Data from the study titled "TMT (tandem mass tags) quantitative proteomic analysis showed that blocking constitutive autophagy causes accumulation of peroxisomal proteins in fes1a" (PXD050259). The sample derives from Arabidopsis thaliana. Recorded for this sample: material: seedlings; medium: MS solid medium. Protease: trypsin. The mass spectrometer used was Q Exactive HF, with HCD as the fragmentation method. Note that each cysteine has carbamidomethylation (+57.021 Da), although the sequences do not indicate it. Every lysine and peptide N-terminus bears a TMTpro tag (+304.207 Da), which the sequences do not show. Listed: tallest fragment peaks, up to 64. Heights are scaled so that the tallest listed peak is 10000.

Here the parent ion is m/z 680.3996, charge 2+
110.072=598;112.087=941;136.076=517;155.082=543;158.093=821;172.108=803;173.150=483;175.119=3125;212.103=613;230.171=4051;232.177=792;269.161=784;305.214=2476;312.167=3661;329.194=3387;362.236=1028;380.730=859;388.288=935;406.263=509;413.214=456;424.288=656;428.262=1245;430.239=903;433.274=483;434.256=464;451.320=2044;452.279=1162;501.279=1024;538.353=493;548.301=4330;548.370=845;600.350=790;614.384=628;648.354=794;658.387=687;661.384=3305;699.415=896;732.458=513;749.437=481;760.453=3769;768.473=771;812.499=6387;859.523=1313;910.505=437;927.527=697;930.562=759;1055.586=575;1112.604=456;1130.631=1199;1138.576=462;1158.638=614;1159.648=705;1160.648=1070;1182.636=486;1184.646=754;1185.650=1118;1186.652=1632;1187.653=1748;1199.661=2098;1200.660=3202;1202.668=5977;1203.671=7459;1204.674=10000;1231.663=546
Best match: GADIVVATPGR
Reliability: high
Other contenders: nothing close
Molecular formula: C53[13C]7H103N15[15N]2O18 | Monoisotopic mass: 1358.7843 Da | Intensity explained: 40% | Measured neutral mass: 1358.785 Da
Fragment ions: y1 = 175.119 | y3 = 329.194 | y4 = 430.239 | y5 = 501.279 | y6 = 600.350 | y7 = 699.415 | y8 = 812.499 | y9 = 927.527 | b1 = 362.236 | b2 = 433.274 | b3 = 548.301 | b4 = 661.384 | b5 = 760.453 | b6 = 859.523 | b7 = 930.562 | y1-17 = 158.093 | y3-17 = 312.167 | y4-17 = 413.214 | y9-17 = 910.505 | a5 = 732.458 | immonium R-17 = 112.087 | cleaved tag = 305.214